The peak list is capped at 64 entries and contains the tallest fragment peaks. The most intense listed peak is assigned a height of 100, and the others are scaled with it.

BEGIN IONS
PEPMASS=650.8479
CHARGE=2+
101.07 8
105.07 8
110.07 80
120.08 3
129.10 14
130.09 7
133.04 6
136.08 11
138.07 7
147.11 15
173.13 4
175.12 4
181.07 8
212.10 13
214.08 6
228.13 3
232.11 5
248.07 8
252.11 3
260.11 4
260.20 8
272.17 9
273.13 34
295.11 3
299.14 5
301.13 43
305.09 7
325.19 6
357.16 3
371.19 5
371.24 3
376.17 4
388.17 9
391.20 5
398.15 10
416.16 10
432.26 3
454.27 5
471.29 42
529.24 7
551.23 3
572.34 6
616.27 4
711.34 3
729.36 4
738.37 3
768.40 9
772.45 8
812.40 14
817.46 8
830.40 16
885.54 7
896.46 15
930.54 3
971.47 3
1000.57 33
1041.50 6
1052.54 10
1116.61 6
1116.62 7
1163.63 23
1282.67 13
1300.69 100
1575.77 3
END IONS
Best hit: HYDLSLTPNLK - 0.99
Modified residues: none | Elemental formula: C59H93N15O18 | Theoretical neutral mass: 1299.6823 Da | Error: -0.8 ppm | Share of listed intensity explained: 72% | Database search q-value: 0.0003 | Stretches of unproven order: P8-N9
Assigned peaks: 110.07: imm(H), 129.10: y1-H2O, 130.09: y1-NH3, 136.08: imm(Y), 147.11: y1, 212.10: int(PN), 228.13: int(NL), 260.20: y2, 273.13: a2, 301.13: b2, 325.19: int(PNL), 398.15: b3-H2O, 416.16: b3, 454.27: y4-NH3, 471.29: y4, 529.24: b4, 572.34: y5, 616.27: b5, 711.34: b6-H2O, 729.36: b6, 772.45: y7, 812.40: b7-H2O, 830.40: b7, 885.54: y8, 1000.57: y9, 1041.50: b9, 1163.63: y10, 1300.69: parent

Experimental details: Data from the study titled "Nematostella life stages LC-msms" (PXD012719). The sample material stems from Nematostella vectensis. Cleaved with trypsin. Note that the instrument was Q Exactive. Fragments with a clear isotope pattern were recalculated as singly charged ions.